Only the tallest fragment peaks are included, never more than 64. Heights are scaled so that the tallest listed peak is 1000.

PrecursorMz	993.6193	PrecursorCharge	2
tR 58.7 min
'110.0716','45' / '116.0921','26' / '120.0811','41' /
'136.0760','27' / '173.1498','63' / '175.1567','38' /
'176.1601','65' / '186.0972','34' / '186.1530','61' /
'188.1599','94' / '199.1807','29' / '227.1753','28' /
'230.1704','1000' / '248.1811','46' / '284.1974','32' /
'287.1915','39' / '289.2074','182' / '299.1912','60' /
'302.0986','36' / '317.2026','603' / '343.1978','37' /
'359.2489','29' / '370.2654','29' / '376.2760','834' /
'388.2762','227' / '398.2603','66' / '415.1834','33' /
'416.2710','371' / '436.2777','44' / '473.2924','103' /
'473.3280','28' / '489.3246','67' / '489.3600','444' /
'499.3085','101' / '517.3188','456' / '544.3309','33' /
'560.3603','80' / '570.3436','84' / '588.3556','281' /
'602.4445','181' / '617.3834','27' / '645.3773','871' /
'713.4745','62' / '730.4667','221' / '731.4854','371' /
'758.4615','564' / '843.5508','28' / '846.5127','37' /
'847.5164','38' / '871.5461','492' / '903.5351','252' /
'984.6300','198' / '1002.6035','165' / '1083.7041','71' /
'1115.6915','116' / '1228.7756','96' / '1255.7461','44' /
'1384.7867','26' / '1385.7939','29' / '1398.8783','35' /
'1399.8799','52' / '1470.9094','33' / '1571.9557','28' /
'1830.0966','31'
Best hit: (tmt)-SVTAGIIIVGDEILK(tmt) (almost certain)
Molecular formula: C85[13C]8H162N18[15N]2O26
Calculated monoisotopic mass: 1985.2178 Da
Backbone bonds with an ion: 14 of 14
Protein: FAD synthase (Flad1, Q8R123)
Organism: Mus musculus
Measured neutral mass: 1985.224 Da
Stretches of unproven order: none
Peak assignments: 376.2760 y1, 489.3600 y2, 602.4445 y3, 731.4854 y4, 846.5127 y5, 903.5351 y6, 1002.6035 y7, 1115.6915 y8, 1228.7756 y9, 1398.8783 y11, 317.2026 b1, 416.2710 b2, 517.3188 b3, 588.3556 b4, 645.3773 b5, 758.4615 b6, 871.5461 b7, 984.6300 b8, 1083.7041 b9, 1255.7461 b11, 1384.7867 b12, 359.2489 y1-NH3, 713.4745 y4-H2O, 398.2603 b2-H2O, 499.3085 b3-H2O, 570.3436 b4-H2O, 289.2074 a1, 388.2762 a2, 489.3246 a3, 560.3603 a4, 617.3834 a5, 730.4667 a6, 843.5508 a7, 199.1807 internal-II-CO, 227.1753 internal-II, 284.1974 internal-GII, 302.0986 internal-GDE, 343.1978 internal-TAGI, 415.1834 internal-GDEI, 230.1704 intact tag, 847.5164 y5+i, 1385.7939 b12+i, 1399.8799 y11+i

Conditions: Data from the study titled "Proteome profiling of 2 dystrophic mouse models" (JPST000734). Taxonomy: Mus musculus. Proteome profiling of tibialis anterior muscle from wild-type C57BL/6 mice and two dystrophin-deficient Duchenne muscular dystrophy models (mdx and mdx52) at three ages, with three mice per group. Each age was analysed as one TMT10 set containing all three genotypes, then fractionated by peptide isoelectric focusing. Recorded for this sample: strain: C57BL/6 background; material: tibialis anterior muscle; health: mixed: healthy and Duchenne muscular dystrophy models; multiplexed genotypes: wild type, mdx, mdx52 (3 mice each); fraction: IEF fraction 45. Cleavage enzyme: trypsin. Fragmentation: HCD; instrument: Q Exactive.